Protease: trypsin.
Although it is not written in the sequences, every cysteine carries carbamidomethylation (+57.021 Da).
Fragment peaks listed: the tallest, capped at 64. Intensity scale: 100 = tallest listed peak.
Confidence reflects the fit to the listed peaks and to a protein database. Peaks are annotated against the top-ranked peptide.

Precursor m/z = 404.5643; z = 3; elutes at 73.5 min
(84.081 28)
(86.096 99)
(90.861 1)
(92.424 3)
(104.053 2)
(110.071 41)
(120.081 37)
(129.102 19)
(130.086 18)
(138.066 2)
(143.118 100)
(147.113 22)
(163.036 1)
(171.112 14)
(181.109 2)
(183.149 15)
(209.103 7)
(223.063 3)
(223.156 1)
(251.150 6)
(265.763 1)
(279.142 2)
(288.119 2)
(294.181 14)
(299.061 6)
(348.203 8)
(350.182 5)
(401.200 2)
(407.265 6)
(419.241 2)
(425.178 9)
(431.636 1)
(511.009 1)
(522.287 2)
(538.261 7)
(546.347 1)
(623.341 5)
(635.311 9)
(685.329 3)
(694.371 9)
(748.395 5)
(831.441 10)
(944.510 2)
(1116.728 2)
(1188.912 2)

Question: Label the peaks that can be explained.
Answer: 147.113 -> y1, 294.181 -> y2, 407.265 -> y3, 522.287 -> y4, 623.341 -> y5, 694.371 -> y6, 831.441 -> y7, 944.510 -> y8, 171.112 -> b2, 129.102 -> y1-H2O, 130.086 -> y1-NH3, 143.118 -> a2, 181.109 -> HA-CO internal, 209.103 -> HA internal, 223.156 -> LH-CO internal, 251.150 -> LH internal, 288.119 -> ATD internal, 348.203 -> PLH internal, 401.200 -> ATDI internal, 419.241 -> PLHA internal, 425.178 -> HATD internal, 635.311 -> PLHATD internal, 84.081 -> immonium K-NH3, 86.096 -> immonium L/I, 110.071 -> immonium H, 120.081 -> immonium F

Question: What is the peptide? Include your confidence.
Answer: GLPLHATDIFK
Est. probability: 99%
Other candidates: none

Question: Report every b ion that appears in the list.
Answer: b2.

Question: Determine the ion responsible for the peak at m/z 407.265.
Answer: At m/z 407.265 the ion is y3, which denotes the last 3 residues (IFK), charge 1+.

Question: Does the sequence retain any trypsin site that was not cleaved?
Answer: Zero.